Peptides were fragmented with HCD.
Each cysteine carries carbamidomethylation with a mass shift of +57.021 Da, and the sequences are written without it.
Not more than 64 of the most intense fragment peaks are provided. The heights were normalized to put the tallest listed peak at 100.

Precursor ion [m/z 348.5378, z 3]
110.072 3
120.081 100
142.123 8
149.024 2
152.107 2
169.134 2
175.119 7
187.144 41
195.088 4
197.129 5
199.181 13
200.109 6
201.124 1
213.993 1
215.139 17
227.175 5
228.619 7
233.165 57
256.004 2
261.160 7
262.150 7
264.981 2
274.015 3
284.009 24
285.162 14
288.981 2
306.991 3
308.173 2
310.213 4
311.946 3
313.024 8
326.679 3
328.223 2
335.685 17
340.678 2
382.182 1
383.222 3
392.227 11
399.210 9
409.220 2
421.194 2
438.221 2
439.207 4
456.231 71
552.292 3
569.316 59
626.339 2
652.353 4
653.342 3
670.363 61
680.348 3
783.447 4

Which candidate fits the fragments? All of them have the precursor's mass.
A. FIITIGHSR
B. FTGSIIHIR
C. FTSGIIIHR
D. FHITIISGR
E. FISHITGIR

Option: A; peptide: FIITIGHSR. The counts of b and y ions that match are 13 for A, 1 for B, 1 for C, 1 for D and 4 for E.

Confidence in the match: 0.99
Explained peaks: {"120.081": "imm. F", "456.231": "y4", "670.363": "y6", "569.316": "y5", "233.165": "a2", "187.144": "internal IT-28", "335.685": "y6(2+)", "215.139": "internal IT", "285.162": "y5(2+)", "199.181": "internal II-28", "392.227": "y7(2+)", "399.210": "y3", "261.160": "b2", "228.619": "y4(2+)", "262.150": "y2", "175.119": "y1", "200.109": "y3(2+)", "197.129": "internal IT-18", "227.175": "internal II", "783.447": "y7", "310.213": "internal IIT-18", "195.088": "internal GH", "439.207": "y4-17", "652.353": "y6-18", "326.679": "y6-18(2+)", "653.342": "y6-17", "383.222": "y7-18(2+)", "110.072": "imm. H", "552.292": "y5-17", "438.221": "y4-18", "409.220": "internal TIGH", "308.173": "internal IGH", "328.223": "internal IIT", "382.182": "y3-17"}